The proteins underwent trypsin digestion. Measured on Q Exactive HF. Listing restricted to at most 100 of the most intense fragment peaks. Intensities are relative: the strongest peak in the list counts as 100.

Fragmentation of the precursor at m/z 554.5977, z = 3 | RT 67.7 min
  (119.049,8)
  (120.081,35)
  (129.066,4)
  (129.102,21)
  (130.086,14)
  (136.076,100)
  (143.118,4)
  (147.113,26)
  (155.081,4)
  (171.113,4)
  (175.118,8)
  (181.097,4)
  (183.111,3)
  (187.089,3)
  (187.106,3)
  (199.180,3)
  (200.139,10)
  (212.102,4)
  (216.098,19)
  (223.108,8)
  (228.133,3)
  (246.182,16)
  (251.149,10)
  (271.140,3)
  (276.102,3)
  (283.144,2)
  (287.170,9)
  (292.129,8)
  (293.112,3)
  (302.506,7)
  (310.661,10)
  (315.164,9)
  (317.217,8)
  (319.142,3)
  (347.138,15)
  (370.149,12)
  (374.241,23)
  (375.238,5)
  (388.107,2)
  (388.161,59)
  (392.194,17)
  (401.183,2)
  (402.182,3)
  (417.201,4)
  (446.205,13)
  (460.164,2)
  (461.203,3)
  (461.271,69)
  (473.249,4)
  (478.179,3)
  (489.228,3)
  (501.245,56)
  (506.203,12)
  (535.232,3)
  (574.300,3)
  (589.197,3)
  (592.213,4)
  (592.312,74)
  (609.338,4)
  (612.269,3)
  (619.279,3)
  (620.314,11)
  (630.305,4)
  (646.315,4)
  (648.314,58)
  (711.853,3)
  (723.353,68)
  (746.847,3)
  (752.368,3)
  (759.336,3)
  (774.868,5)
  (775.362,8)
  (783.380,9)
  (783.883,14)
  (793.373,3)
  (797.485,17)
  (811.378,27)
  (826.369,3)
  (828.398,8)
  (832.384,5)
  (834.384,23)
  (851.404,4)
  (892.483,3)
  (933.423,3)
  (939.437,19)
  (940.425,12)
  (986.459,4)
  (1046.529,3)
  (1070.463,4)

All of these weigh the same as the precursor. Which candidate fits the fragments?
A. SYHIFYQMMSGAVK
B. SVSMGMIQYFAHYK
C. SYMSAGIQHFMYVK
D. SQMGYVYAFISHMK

Answer: A
Match counts for b and y ions: 13 for A, 4 for B, 2 for C and 3 for D.

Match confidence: 99%
Labelled peaks: 136.076 = immonium Y, 592.312 = y6, 461.271 = y5, 723.353 = y7, 388.161 = b3, 648.314 = b5, 501.245 = b4, 120.081 = immonium F, 811.378 = b6, 147.113 = y1, 834.384 = y8-NH3, 374.241 = y4, 129.102 = y1-H2O, 216.098 = int SGA, 939.437 = b7, 246.182 = y2, 347.138 = int MSGA, 130.086 = y1-NH3, 370.149 = b3-H2O, 620.314 = a5, 251.149 = int HI, 783.380 = a6, 315.164 = int SGAV, 317.217 = y3, 223.108 = a2, 292.129 = int YQ, 473.249 = a4, 417.201 = y8-H2O++, 143.118 = int AV-CO, 129.066 = int GA, 630.305 = b5-H2O, 851.404 = y8, 171.113 = int AV, 478.179 = int QMMS, 228.133 = int GAV, 574.300 = y6-H2O, 276.102 = int MSG, 793.373 = b6-H2O